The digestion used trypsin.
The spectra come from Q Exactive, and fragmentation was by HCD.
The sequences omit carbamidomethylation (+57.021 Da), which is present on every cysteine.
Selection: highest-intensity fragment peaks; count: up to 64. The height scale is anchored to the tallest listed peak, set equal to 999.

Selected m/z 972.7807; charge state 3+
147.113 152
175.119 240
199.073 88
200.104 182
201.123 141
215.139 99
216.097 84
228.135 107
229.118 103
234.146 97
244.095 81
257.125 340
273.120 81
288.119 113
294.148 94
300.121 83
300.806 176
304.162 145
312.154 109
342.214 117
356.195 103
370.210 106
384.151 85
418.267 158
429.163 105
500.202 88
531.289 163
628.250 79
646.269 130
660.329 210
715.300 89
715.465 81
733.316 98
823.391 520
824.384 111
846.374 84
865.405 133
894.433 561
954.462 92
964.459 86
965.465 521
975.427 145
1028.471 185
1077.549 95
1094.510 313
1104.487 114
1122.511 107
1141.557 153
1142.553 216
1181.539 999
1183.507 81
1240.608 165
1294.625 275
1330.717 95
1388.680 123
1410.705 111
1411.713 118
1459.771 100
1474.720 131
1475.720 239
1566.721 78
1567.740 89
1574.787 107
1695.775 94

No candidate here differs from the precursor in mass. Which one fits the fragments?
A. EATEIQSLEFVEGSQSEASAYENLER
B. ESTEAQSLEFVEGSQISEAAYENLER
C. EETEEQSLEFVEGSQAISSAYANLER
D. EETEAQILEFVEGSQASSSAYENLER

Answer: B
Series b and y, matched ions: 7 for A, 15 for B, 3 for C and 6 for D.

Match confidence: 99%
Assigned peaks: 175.119 (y_1), 304.162 (y_2), 531.289 (y_4), 660.329 (y_5), 823.391 (y_6), 894.433 (y_7), 965.465 (y_8), 1094.510 (y_9), 1181.539 (y_10), 1294.625 (y_11), 1566.721 (y_14), 1695.775 (y_15), 646.269 (b_6), 846.374 (b_8), 975.427 (b_9), 199.073 (b_2-H2O), 300.121 (b_3-H2O), 429.163 (b_4-H2O), 500.202 (b_5-H2O), 628.250 (b_6-H2O), 1104.487 (b_10-H2O), 201.123 (internal-SL), 216.097 (internal-QS), 228.135 (internal-NL), 229.118 (internal-VE), 244.095 (internal-EN), 273.120 (internal-GSQ), 288.119 (internal-SEA)
Probably co-isolated: AQGLVSFVIYSQDQIM(+15.99)K [z=2] - 147.113 (y_1), 200.104 (b_2), 257.125 (b_3), 294.148 (y_2), 370.210 (b_4), 865.405 (y_7), 1028.471 (y_8), 1141.557 (y_9), 1474.720 (y_12)